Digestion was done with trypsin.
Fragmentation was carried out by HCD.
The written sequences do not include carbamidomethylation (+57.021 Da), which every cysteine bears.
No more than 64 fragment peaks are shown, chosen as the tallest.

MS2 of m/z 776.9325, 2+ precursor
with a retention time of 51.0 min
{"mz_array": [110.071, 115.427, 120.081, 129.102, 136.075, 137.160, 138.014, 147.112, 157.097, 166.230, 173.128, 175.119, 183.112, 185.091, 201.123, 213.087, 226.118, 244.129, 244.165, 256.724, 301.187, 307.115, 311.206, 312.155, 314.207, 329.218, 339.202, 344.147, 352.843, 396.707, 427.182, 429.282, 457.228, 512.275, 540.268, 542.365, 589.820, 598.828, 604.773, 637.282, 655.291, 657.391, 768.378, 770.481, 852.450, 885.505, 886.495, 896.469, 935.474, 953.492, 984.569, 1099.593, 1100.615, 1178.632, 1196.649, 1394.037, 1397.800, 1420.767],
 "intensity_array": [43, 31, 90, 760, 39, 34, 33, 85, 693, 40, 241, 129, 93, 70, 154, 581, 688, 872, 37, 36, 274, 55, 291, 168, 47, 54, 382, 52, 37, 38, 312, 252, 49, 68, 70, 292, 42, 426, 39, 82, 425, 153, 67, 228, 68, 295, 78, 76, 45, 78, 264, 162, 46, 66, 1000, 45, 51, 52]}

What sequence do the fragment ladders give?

The neutral mass calculated from the precursor m/z 776.9325 and charge 2+ is 1551.850 Da.

Reading the y ions from the C-terminus, with water plus a proton (19.018) as the start:
y1 147.112: +128.094 = K
y2 244.165: +97.053 = P
y3 301.187: +57.022 = G
y4 429.282: +128.095 = K
y5 542.365: +113.083 = L/I
y6 657.391: +115.026 = D
y7 770.481: +113.090 = L/I
y8 885.505: +115.024 = D
y9 984.569: +99.064 = V
y10 1099.593: +115.024 = D
y11 1196.649: +97.056 = P
From the end of the y ladder to the whole peptide (MH+): 356.21 = a gap that this step does not resolve

From a start of one proton (1.007), the b ions read from the N-terminal end:
b ion 157.097: +156.090 = perhaps R, or G + V (order unknown)
b ion 244.129: +87.032 = S
b ion 896.469: +652.340 = a gap that this step does not resolve

Between the cleavages of b 244.129 and y 1196.649, by the precursor mass: 113.09 = L/I

That gives <156.090>SLPDVDLDLKGPK; these steps do not settle the rest. Read L as L or I.

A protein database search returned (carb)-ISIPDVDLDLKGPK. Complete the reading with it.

(carb)-I accounts for the 156.090 gap (calc. 156.090).
The peptide's calculated mass is 1551.851 Da.

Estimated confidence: 99%
Assigned peaks: a1 = 129.102, y1 = 147.112, b1 = 157.097, internal SI-CO = 173.128, internal SI-H2O = 183.112, internal PD-CO = 185.091, internal SI = 201.123, internal PD = 213.087, b2-H2O = 226.118, b2 = 244.129, y2 = 244.165, y3 = 301.187, internal PDV = 312.155, a3 = 329.218, b3-H2O = 339.202, internal DLD = 344.147, internal PDVD = 427.182, y4 = 429.282, internal DLDL = 457.228, internal PDVDL = 540.268, y5 = 542.365, y11-H2O^2+ = 589.820, y11^2+ = 598.828, internal PDVDLD = 655.291, y6 = 657.391, y7 = 770.481, y8 = 885.505, b8 = 896.469, y9 = 984.569, y10 = 1099.593, y11-H2O = 1178.632, y11 = 1196.649